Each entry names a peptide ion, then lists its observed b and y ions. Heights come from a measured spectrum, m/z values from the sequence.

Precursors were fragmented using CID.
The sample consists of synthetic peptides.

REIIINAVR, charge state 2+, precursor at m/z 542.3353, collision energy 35
175.119 0.43 (y1)
256.663 0.11 (b4++)
274.187 0.03 (y2)
286.151 0.14 (b2)
286.679 0.02 (y5++)
313.205 0.05 (b5++)
343.221 0.03 (y6++)
345.224 0.07 (y3)
370.227 0.08 (b6++)
399.235 0.09 (b3)
399.763 0.03 (y7++)
405.745 0.16 (b7++)
455.279 0.06 (b8++)
459.267 0.14 (y4)
464.285 0.10 (y8++)
512.319 0.54 (b4)
572.352 0.17 (y5)
625.403 0.28 (b5)
685.436 0.26 (y6)
739.446 0.39 (b6)
798.520 0.57 (y7)
810.483 0.52 (b7)
909.552 1.00 (b8)
927.562 0.63 (y8)

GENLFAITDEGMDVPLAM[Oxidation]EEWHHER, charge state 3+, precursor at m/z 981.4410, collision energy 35
301.114 0.02 (b3)
414.198 0.03 (b4)
441.220 0.03 (y3)
447.204 0.01 (y6++)
511.726 0.01 (y7++)
561.267 0.05 (b5)
578.279 0.03 (y4)
585.243 0.02 (y8++)
632.304 0.07 (b6)
677.304 0.01 (y10++)
725.830 0.07 (y11++)
745.388 0.08 (b7)
764.359 0.03 (y5)
775.364 0.05 (y12++)
832.878 0.02 (y13++)
846.436 0.05 (b8)
893.401 0.02 (y6)
898.398 0.04 (y14++)
926.909 0.13 (y15++)
961.463 0.05 (b9)
991.430 0.06 (y16++)
1022.444 0.02 (y7)
1048.944 0.28 (y17++)
1090.505 0.07 (b10)
1099.468 1.00 (y18++)
1147.527 0.03 (b11)
1156.010 0.55 (y19++)
1169.479 0.02 (y8)
1191.528 0.72 (y20++)
1240.516 0.03 (y9)
1251.551 0.02 (b22++)
1265.062 0.50 (y21++)
1278.567 0.03 (b12)
1320.081 0.02 (b23++)
1321.604 0.06 (y22++)
1353.600 0.02 (y10)
1378.626 0.03 (y23++)
1384.602 0.02 (b24++)
1393.594 0.02 (b13)
1450.653 0.02 (y11)
1492.662 0.02 (b14)
1702.799 0.01 (b16)

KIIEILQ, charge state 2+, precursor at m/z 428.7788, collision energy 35
147.076 0.35 (y1)
242.186 0.06 (b2)
242.660 0.04 (b4++)
260.160 0.63 (y2)
355.270 0.36 (b3)
373.245 0.14 (y3)
484.313 0.19 (b4)
502.287 0.30 (y4)
597.397 0.79 (b5)
615.371 0.09 (y5)
710.481 1.00 (b6)

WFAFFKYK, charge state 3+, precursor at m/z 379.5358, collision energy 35
147.113 0.02 (y1)
293.173 0.03 (y4++)
310.176 0.06 (y2)
334.155 0.06 (b2)
366.708 0.05 (y5++)
402.226 0.25 (y6++)
438.271 0.04 (y3)
475.760 1.00 (y7++)
495.747 0.18 (b7++)
585.340 0.08 (y4)
732.408 0.08 (y5)

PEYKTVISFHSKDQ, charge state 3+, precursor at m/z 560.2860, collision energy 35
227.103 0.27 (b2)
262.103 0.07 (y2)
307.648 0.20 (y5++)
310.158 0.03 (b5++)
359.692 0.05 (b6++)
381.182 0.12 (y6++)
390.166 0.19 (b3)
416.234 0.12 (b7++)
424.698 0.20 (y7++)
459.750 0.08 (b8++)
477.230 0.39 (y4)
481.241 0.26 (y8++)
518.261 0.39 (b4)
530.775 0.15 (y9++)
533.284 0.42 (b9++)
581.299 0.26 (y10++)
601.814 0.14 (b10++)
614.289 0.45 (y5)
619.309 0.05 (b5)
645.330 0.47 (b11++)
709.377 0.32 (b12++)
718.377 0.74 (b6)
726.878 1.00 (y12++)
761.358 0.12 (y6)
766.891 0.82 (b13++)
791.399 0.28 (y13++)
831.461 0.08 (b7)
848.390 0.22 (y7)
918.493 0.04 (b8)
961.474 0.07 (y8)
1065.562 0.04 (b9)
1161.590 0.04 (y10)